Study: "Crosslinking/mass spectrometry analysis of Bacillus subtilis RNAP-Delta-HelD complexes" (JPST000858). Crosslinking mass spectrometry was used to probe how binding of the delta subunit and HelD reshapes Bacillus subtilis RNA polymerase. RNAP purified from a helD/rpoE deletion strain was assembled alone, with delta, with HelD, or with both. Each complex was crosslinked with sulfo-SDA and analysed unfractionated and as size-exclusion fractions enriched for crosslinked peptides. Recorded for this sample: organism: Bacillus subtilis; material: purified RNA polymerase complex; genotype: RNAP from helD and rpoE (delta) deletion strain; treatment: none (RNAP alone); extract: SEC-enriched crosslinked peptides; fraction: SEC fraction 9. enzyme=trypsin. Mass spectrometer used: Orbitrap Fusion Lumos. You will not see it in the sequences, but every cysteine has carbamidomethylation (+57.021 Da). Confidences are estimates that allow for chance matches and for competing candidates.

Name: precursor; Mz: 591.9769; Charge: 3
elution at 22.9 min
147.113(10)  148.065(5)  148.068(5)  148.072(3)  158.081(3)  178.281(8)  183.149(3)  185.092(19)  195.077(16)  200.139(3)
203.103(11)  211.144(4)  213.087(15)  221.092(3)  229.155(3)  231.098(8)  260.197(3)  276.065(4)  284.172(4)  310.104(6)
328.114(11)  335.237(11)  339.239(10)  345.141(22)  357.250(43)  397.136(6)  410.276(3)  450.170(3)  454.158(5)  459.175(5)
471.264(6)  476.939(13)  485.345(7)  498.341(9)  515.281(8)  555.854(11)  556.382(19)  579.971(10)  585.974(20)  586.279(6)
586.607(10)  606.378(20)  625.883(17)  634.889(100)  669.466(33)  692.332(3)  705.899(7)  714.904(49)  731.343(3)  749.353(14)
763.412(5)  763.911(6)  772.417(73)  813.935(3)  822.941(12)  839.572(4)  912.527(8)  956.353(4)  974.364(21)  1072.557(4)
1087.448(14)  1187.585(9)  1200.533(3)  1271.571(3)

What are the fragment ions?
[(147.113, "y1 +K"), (260.197, "y2 +L"), (357.250, "y3 +P"), (485.345, "y4 +K"), (556.382, "y5 +A"), (669.466, "y6 +L"), (335.237, "y6(2+)"), (839.572, "y8 +GI"), (498.341, "y9(2+) +R"), (555.854, "y10(2+) +D"), (606.378, "y11(2+) +T"), (634.889, "y12(2+) +G"), (714.904, "y13(2+) +C"), (476.939, "y13(3+)"), (772.417, "y14(2+) +D"), (515.281, "y14(3+)"), (822.941, "y15(2+) +T"), (231.098, "b2 +ET"), (339.239, "y3-18"), (625.883, "y12-18(2+)"), (705.899, "y13-18(2+)"), (763.412, "y14-18(2+)"), (763.911, "y14-17(2+)"), (813.935, "y15-18(2+)"), (213.087, "b2-18"), (328.114, "b3-18"), (459.175, "b8-18(2+)"), (974.364, "b9-18"), (1087.448, "b10-18"), (1200.533, "b11-18"), (1271.571, "b12-18"), (749.353, "b14-17(2+)"), (203.103, "a2"), (585.974, "p-18(3+)"), (183.149, "int PL-28"), (200.139, "int AK"), (211.144, "int PL"), (276.065, "int DC"), (410.276, "int LAKP")]

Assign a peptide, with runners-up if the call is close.
- ETDCGTDRGILAKPLK | 99%